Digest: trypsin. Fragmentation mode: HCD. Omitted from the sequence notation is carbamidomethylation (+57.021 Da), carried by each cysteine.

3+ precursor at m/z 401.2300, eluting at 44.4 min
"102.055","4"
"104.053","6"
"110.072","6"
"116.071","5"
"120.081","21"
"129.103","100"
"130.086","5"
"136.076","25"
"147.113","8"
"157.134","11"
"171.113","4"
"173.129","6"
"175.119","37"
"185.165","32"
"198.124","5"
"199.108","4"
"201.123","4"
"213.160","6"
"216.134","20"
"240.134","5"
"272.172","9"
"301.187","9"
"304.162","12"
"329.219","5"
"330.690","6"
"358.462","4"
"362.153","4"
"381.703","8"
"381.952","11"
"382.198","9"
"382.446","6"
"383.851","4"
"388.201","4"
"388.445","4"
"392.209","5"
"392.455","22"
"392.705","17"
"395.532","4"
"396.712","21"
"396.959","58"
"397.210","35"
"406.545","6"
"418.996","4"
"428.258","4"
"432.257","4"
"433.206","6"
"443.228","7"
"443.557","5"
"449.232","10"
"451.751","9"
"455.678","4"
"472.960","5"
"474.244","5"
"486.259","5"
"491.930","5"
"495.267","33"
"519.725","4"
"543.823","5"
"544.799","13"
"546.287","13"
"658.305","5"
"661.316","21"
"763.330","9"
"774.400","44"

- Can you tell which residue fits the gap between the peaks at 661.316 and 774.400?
  Here the gap is 113.084, a match for leucine or isoleucine (L/I) with its residue mass of 113.084.

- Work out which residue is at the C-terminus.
  Arginine, R.

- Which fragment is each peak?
  * 175.119 = y1
* 304.162 = y2
* 433.206 = y3
* 546.287 = y4
* 661.316 = y5
* 774.400 = y6
* 451.751 = y7++
* 495.267 = y8++
* 544.799 = y9++
* 213.160 = b2
* 486.259 = y8-H2O++
* 185.165 = a2
* 329.219 = internal-SKL
* 102.055 = imm. E

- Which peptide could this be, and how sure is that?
  LVSKLDLEER
Chance of being right: 0.99

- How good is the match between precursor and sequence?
  The deviation from the calculated m/z of 401.2311 is -2.7 ppm.